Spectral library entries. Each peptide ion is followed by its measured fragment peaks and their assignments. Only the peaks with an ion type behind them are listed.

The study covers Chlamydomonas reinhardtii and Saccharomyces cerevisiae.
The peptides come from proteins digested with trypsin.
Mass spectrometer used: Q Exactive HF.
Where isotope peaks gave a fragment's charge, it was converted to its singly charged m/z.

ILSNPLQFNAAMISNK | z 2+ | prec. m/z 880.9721
129.1024	823	y1-H2O
130.0867	191	y1-NH3
147.1133	356	y1
199.1807	999	a2
227.1760	762	b2
261.1572	330	y2
296.1952	126	b3-H2O
297.1560	184	int(LSN-H2O)
315.1659	277	int(LSN)
339.2038	350	int(PLQ)
348.1877	723	y3
461.2715	264	y4
508.2756	138	b5-NH3
592.3117	199	y5
663.3492	189	y6
667.3482	189	y12(2+)
734.3906	237	y7
848.4329	641	y8
995.5073	974	y9
1106.5356	197	y10-NH3
1123.5586	656	y10
1236.6368	172	y11
1333.6967	934	y12
Chance of being right: 99%

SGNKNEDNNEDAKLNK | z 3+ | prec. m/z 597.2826
129.1024	999	y1-H2O
130.0864	222	y1-NH3
145.0611	232	b2
147.1129	343	y1
244.1305	114	y2-NH3
259.1009	118	b3
261.1566	348	y2
374.2391	380	y3
428.2473	95	int(DAKL)
502.3282	128	y4
573.3713	295	y5
630.2877	162	b6
688.4034	758	y6
745.3121	250	b7
799.4346	81	y7-H2O
817.4375	129	y7
842.3307	94	b8-NH3
859.3497	139	b8
Chance of being right: 99%

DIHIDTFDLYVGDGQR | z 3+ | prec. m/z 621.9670
129.1025	545	int(VG-CO)
136.0758	757	imm(Y)
157.0984	82	int(VG)
175.1191	331	y1
201.1238	279	a2
229.1201	90	b2
339.1682	70	b6-H2O(2+)
360.1994	498	y3
366.1767	262	b3
475.2265	110	y4
479.2638	115	b4
532.2479	999	y5
594.2938	121	b5
631.3165	609	y6
695.3435	151	b6
794.3780	225	y7
957.4313	778	b8
1070.5068	234	b9
1233.5645	63	b10
Chance of being right: 99%

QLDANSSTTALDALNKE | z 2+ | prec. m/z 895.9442
186.0883	154	int(AN)
187.0721	168	int(DA)
214.1552	999	a2
225.1226	357	b2-NH3
242.1505	349	b2
243.1467	374	int(NK)
276.1550	479	y2
300.1559	165	int(LDA)
301.1142	200	int(DAN)
339.1666	202	b3-H2O
340.1494	680	b3-NH3
357.1768	239	b3
373.1732	117	y3-NH3
390.1979	615	y3
410.2022	142	b4-H2O
411.1887	253	b4-NH3
428.2139	125	b4
503.2801	177	y4
525.2337	302	b5-NH3
574.3187	505	y5
612.2594	439	b6-NH3
689.3506	611	y6
802.4296	363	y7
873.4609	314	y8
886.9404	338	parent-H2O(2+)
887.4309	327	parent-NH3(2+)
974.5099	335	y9
1075.5592	429	y10
1162.5880	338	y11
1199.5597	138	b12-H2O
1249.6278	580	y12
1270.5887	179	b13-H2O
1363.6685	336	y13
1434.7010	128	y14
1549.7423	472	y15
Chance of being right: 99%